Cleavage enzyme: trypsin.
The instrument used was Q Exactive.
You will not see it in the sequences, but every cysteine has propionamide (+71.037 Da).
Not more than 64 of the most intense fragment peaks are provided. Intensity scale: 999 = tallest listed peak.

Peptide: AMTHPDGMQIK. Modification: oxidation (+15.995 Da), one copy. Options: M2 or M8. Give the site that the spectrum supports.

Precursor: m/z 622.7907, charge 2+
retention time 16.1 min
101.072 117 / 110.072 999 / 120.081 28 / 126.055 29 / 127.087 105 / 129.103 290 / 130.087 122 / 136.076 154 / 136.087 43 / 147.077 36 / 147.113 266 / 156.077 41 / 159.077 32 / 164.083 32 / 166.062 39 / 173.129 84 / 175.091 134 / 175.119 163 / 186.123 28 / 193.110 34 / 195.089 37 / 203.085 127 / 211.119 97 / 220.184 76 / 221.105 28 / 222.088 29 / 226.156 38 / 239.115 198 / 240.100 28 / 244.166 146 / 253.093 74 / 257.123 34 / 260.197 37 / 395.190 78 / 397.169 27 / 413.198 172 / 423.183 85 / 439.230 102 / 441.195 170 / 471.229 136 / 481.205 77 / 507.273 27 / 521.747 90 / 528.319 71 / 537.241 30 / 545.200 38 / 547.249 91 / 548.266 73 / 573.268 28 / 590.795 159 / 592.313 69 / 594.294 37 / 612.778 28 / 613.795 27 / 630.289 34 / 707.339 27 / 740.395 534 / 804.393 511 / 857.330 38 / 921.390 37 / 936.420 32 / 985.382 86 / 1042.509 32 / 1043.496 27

With the modification on M8 there is a fit to b4 at 441.195, y8++ at 471.229 and y7 at 804.393; with it on M2 there is not. The site is M8, and the peptide is written AMTHPDGM[Oxidation]QIK.

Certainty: confident
Ions assigned: 101.072 (immonium Q), 110.072 (immonium H), 129.103 (y1-H2O), 130.087 (y1-NH3), 147.113 (y1), 175.091 (a2), 203.085 (b2), 211.119 (int. TH-CO), 221.105 (int. TH-H2O), 239.115 (int. TH), 260.197 (y2), 413.198 (a4), 423.183 (b4-H2O), 439.230 (y8-CH4SO++), 441.195 (b4), 471.229 (y8++), 528.319 (y5-CH4SO), 545.200 (int. PDGM[Oxidation]Q), 590.795 (parent-CH4SO++), 592.313 (y5), 707.339 (y6), 740.395 (y7-CH4SO), 804.393 (y7), 857.330 (b8), 921.390 (b9-CH4SO), 985.382 (b9), 1042.509 (y9)